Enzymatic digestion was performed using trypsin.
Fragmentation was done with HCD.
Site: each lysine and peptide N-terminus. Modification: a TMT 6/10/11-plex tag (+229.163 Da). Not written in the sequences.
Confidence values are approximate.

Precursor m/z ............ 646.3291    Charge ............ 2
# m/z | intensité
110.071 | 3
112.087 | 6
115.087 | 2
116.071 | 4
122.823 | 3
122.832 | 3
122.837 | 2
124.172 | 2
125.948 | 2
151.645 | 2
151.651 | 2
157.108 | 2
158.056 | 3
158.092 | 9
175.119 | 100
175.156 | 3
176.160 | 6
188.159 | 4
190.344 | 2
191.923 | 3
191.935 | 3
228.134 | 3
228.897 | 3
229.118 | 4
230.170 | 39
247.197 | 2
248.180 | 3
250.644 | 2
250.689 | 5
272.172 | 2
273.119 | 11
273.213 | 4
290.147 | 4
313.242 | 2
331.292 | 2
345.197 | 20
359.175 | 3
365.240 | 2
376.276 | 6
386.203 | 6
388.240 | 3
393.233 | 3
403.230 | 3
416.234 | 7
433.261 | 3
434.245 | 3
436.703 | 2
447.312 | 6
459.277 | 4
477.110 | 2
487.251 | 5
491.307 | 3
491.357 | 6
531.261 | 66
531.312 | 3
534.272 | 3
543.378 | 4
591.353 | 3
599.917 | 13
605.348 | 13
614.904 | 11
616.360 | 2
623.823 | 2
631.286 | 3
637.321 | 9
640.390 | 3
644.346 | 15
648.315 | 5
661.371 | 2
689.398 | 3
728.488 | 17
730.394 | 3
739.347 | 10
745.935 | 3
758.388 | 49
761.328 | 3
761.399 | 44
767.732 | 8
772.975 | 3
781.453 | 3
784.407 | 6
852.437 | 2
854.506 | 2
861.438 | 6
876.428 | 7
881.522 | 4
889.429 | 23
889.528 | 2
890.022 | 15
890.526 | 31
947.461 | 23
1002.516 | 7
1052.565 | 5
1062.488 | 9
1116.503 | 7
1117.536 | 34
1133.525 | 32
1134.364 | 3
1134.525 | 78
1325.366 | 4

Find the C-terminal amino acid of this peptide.
Arginine, i.e. R.

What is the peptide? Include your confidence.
{"DADINMLDR": 0.99}

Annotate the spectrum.
112.087: immonium R-NH3; 157.108: y1-H2O; 158.092: y1-NH3; 175.119: y1; 228.134: IN internal; 229.118: DI internal; 230.170: tag ion; 273.119: y2-NH3; 290.147: y2; 345.197: b1; 359.175: INM internal; 386.203: y3-NH3; 388.240: a2; 403.230: y3; 416.234: b2; 531.261: b3; 534.272: y4; 631.286: y5-NH3; 637.321: prec-H2O^2+; 644.346: b4; 648.315: y5; 730.394: a5; 758.388: b5; 761.399: y6; 861.438: a6; 876.428: y7; 889.429: b6; 947.461: y8; 1002.516: b7; 1117.536: b8

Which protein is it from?
N-acetylglucosamine-6-phosphate deacetylase (BWR10_08860, A0AAX0K2D1), residues 355 to 363 (shared; other genes: 1).